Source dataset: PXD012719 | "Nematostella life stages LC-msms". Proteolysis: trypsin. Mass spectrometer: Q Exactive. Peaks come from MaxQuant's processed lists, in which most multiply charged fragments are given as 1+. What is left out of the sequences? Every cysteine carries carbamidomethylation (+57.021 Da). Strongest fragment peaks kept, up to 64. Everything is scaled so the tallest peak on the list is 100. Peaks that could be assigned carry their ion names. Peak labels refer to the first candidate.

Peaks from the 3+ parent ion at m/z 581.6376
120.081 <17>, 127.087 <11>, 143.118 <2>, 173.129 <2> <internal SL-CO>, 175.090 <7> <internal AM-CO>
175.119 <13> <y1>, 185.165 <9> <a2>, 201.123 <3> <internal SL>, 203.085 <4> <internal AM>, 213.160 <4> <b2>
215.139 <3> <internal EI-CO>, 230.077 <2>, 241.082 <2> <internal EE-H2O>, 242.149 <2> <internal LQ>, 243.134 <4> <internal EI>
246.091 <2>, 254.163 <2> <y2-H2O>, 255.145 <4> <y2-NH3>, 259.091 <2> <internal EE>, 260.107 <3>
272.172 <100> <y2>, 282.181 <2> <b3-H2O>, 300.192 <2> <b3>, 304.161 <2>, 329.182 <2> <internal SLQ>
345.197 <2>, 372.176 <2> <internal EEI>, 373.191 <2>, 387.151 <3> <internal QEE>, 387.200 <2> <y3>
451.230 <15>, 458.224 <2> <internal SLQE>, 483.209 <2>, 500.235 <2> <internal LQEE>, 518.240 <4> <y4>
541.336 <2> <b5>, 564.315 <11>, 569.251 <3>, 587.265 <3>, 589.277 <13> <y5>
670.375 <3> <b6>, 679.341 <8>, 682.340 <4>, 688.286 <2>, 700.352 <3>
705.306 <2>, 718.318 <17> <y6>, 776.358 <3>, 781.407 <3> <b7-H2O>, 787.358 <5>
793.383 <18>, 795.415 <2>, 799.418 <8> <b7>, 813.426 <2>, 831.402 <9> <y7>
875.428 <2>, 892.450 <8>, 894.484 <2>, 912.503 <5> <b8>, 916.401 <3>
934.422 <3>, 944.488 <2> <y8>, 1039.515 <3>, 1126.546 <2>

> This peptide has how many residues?
15 residues in total.

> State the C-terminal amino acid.
R (arginine).

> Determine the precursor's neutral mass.
1741.891 Da, obtained as 3 × (m/z − 1.00728).

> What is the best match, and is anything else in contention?
IVSLQEEILEAMDPR
Confidence in the match: confident, 99%
Next best: none found